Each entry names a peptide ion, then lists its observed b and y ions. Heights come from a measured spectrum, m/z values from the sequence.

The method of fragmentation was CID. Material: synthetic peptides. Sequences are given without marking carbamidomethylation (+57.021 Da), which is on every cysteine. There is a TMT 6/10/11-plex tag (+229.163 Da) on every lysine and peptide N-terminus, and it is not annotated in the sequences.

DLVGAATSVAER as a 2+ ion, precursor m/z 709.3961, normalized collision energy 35
345.197 | 58.0 = b_1+
375.199 | 4.0 = y_3+
431.225 | 4.0 = y_9++
458.281 | 57.0 = b_2+
474.267 | 5.0 = y_4+
537.301 | 1.0 = y_11++
557.350 | 56.0 = b_3+
561.299 | 9.0 = y_5+
614.371 | 23.0 = b_4+
662.347 | 17.0 = y_6+
685.408 | 32.0 = b_5+
733.384 | 17.0 = y_7+
756.445 | 23.0 = b_6+
804.421 | 13.0 = y_8+
857.493 | 12.0 = b_7+
861.442 | 100.0 = y_9+
944.525 | 10.0 = b_8+
960.511 | 46.0 = y_10+
1043.593 | 6.0 = b_9+
1073.595 | 38.0 = y_11+
1114.631 | 14.0 = b_10+
1243.673 | 25.0 = b_11+

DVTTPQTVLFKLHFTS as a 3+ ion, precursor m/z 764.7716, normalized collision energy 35
345.197 | 5.0 = b_1+
444.266 | 3.0 = b_2+
481.287 | 2.0 = y_6++
491.225 | 9.0 = y_4+
545.313 | 4.0 = b_3+
554.821 | 3.0 = y_7++
604.309 | 9.0 = y_5+
611.363 | 6.0 = y_8++
646.361 | 26.0 = b_4+
660.898 | 3.0 = y_9++
711.421 | 16.0 = y_10++
743.414 | 20.0 = b_5+
823.977 | 5.0 = y_12++
845.003 | 77.0 = b_11++
871.472 | 6.0 = b_6+
874.501 | 3.0 = y_13++
901.545 | 100.0 = b_12++
925.025 | 4.0 = y_14++
961.567 | 11.0 = y_6+
970.074 | 11.0 = b_13++
972.520 | 5.0 = b_7+
974.559 | 5.0 = y_15++
1043.609 | 2.0 = b_14++
1071.588 | 4.0 = b_8+
1108.635 | 18.0 = y_7+
1184.672 | 4.0 = b_9+
1221.719 | 7.0 = y_8+
1320.788 | 1.0 = y_9+
1331.741 | 1.0 = b_10+

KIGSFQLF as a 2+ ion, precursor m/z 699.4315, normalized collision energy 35
422.786 | 6.0 = b_4++
496.321 | 9.0 = b_5++
560.350 | 100.0 = b_6++
587.428 | 13.0 = b_1+
616.892 | 61.0 = b_7++
641.329 | 2.0 = y_5+
757.534 | 2.0 = b_3+
811.435 | 2.0 = y_7+
844.566 | 3.0 = b_4+
991.634 | 6.0 = b_5+
1119.693 | 5.0 = b_6+

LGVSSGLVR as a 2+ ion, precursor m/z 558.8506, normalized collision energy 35
175.119 | 23.0 = y_1+
274.187 | 2.0 = y_2+
343.254 | 32.0 = b_1+
359.216 | 6.0 = y_7++
387.271 | 1.0 = y_3+
400.276 | 24.0 = b_2+
444.293 | 5.0 = y_4+
499.344 | 28.0 = b_3+
531.325 | 10.0 = y_5+
586.376 | 10.0 = b_4+
618.357 | 31.0 = y_6+
673.408 | 10.0 = b_5+
717.425 | 13.0 = y_7+
730.430 | 50.0 = b_6+
774.447 | 100.0 = y_8+
843.514 | 98.0 = b_7+
942.582 | 64.0 = b_8+

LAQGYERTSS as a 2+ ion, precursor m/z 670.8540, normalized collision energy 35
193.082 | 1.0 = y_2+
294.130 | 2.0 = y_3+
343.254 | 70.0 = b_1+
371.672 | 2.0 = y_6++
414.291 | 51.0 = b_2+
450.231 | 59.0 = y_4+
524.293 | 56.0 = b_7++
542.350 | 55.0 = b_3+
574.817 | 34.0 = b_8++
579.273 | 10.0 = y_5+
599.371 | 39.0 = b_4+
618.333 | 94.0 = b_9++
742.337 | 8.0 = y_6+
762.435 | 63.0 = b_5+
799.358 | 52.0 = y_7+
891.477 | 94.0 = b_6+
927.417 | 31.0 = y_8+
998.454 | 100.0 = y_9+
1047.578 | 1.0 = b_7+
1148.626 | 2.0 = b_8+